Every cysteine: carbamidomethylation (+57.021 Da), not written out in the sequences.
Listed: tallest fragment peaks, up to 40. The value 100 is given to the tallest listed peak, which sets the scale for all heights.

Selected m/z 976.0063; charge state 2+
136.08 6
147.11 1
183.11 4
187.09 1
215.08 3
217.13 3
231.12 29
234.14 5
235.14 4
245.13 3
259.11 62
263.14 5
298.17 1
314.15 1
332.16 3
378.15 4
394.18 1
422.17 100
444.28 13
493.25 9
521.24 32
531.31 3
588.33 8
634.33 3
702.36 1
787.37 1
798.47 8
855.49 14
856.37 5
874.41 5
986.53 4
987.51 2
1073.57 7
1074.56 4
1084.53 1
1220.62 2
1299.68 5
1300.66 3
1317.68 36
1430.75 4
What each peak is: 136.08: immonium Y; 147.11: y1+; 217.13: PF-CO internal; 231.12: a2+; 234.14: y2+; 235.14: YV-CO internal; 245.13: PF internal; 259.11: b2+; 263.14: YV internal; 298.17: SPL internal; 314.15: PFS-H2O internal; 332.16: PFS internal; 394.18: a3+; 422.17: b3+; 444.28: y4+; 493.25: a4+; 521.24: b4+; 531.31: y5+; 588.33: y6+; 634.33: b5+; 798.47: y8+; 855.49: y9+; 986.53: y10+; 1073.57: y11+; 1220.62: y12+; 1299.68: y13-H2O+; 1300.66: y13-NH3+; 1317.68: y13+
Peptide call: (+26)-TMYVIPFSMGPLGSPLSK (very likely)
Modified residues: an acetaldehyde adduct on the N-terminus | Calculated mass: 1949.9995 Da | Mass error: -0.7 ppm | Share of listed intensity explained: 91% | Cleavages seen: 14 of 17 | Protein match: Phosphoenolpyruvate carboxykinase, cytosolic [GTP] (PCK1, P35558) | Location: 138-155

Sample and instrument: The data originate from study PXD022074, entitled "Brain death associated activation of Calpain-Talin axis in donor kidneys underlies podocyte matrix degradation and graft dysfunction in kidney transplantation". organism=Homo sapiens. Sample details: run type: fraction series; material: kidney cortex biopsy, pooled; fraction: gel slice 11. Peptides were produced with trypsin as the protease. Which instrument? Q Exactive HF.